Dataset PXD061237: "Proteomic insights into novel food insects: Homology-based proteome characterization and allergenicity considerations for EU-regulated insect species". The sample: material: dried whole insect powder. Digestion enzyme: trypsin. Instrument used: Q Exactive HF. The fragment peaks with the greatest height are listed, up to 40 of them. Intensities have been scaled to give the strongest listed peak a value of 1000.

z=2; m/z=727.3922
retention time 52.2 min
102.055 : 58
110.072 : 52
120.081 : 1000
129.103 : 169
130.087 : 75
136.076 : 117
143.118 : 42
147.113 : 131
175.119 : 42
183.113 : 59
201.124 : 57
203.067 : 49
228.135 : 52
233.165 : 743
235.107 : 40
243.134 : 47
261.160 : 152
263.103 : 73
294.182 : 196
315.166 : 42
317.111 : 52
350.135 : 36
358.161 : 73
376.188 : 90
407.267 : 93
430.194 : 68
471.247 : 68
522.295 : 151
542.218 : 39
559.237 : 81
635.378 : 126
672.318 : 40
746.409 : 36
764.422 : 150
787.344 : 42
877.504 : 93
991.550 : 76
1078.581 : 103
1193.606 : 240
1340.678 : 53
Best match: LFDSNLEIDIFK (very strong, 99%)
Calculated mass: 1452.7500 Da
Precursor mass error: +13.6 ppm
Source protein: Apolipophorins (Q9U943)
Position in protein: 2242-2253
Residues whose order the peaks leave open: none
Assignments:
102.055 : 58 <Imm-E>
110.072 : 52 <?>
120.081 : 1000 <Imm-F>
129.103 : 169 <y1-H2O>
130.087 : 75 <y1-NH3>
136.076 : 117 <?>
143.118 : 42 <?>
147.113 : 131 <y1>
175.119 : 42 <?>
183.113 : 59 <?>
201.124 : 57 <?>
203.067 : 49 <internal DS>
228.135 : 52 <internal NL>
233.165 : 743 <a2>
235.107 : 40 <internal FD-CO>
243.134 : 47 <internal LE>
261.160 : 152 <b2>
263.103 : 73 <internal FD>
294.182 : 196 <y2>
315.166 : 42 <internal SNL>
317.111 : 52 <internal DSN>
350.135 : 36 <internal FDS>
358.161 : 73 <internal EID>
376.188 : 90 <b3>
407.267 : 93 <y3>
430.194 : 68 <internal DSNL>
471.247 : 68 <internal LEID>
522.295 : 151 <y4>
542.218 : 39 <?>
559.237 : 81 <?>
635.378 : 126 <y5>
672.318 : 40 <?>
746.409 : 36 <y6-H2O>
764.422 : 150 <y6>
787.344 : 42 <?>
877.504 : 93 <y7>
991.550 : 76 <y8>
1078.581 : 103 <y9>
1193.606 : 240 <y10>
1340.678 : 53 <y11>